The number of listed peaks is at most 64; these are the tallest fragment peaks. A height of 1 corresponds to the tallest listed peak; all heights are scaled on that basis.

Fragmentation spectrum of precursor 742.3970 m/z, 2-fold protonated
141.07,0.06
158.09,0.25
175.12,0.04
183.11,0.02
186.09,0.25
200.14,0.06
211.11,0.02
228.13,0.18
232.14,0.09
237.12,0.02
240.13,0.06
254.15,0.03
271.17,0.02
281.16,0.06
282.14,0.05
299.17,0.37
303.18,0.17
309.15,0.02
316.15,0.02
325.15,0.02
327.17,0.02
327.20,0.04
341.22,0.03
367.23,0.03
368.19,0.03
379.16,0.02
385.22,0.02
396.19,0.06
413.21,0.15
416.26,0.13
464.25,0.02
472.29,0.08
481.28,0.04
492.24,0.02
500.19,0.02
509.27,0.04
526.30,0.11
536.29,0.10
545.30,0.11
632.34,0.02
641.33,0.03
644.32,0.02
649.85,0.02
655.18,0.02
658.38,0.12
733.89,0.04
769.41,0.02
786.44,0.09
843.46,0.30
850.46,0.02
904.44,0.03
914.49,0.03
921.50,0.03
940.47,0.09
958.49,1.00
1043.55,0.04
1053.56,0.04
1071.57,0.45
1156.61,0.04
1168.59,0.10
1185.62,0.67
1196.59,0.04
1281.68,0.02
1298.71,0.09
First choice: NALNLN[Deamidated]GQLEIAGR - confident, 99%
Calculated monoisotopic mass: 1482.7791 Da; Precursor error: +0.3 ppm; Explained intensity: 86%; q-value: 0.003; Order not shown by the fragments: N1-A2
Ion assignments: y1 +R = 175.12; y2 +G = 232.14; y3 +A = 303.18; y4 +I = 416.26; y5 +E = 545.30; y6 +L = 658.38; y7 +Q = 786.44; y8 +G = 843.46; y9 +N[Deamidated] = 958.49; y10 +L = 1071.57; y10++ = 536.29; y11 +N = 1185.62; y12 +L = 1298.71; y12++ = 649.85; b2 +NA = 186.09; b3 +L = 299.17; b4 +N = 413.21; b5 +L = 526.30; y7-NH3 = 769.41; y9-H2O = 940.47; y10-H2O = 1053.56; y11-NH3 = 1168.59; y12-NH3 = 1281.68; b3-H2O = 281.16; b3-NH3 = 282.14; b4-NH3 = 396.19; b5-NH3 = 509.27; a2 = 158.09; a3 = 271.17; a4 = 385.22; precursor-NH3++ = 733.89; int. LN-CO = 200.14; int. LN = 228.13; int. LNL = 341.22

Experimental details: The sample was obtained from Arabidopsis thaliana. Sample details: material: cell suspension culture; extract: GSrhino affinity purification, on-bead digest. Digestion protease: trypsin. The experiment used Q Exactive as its mass spectrometer.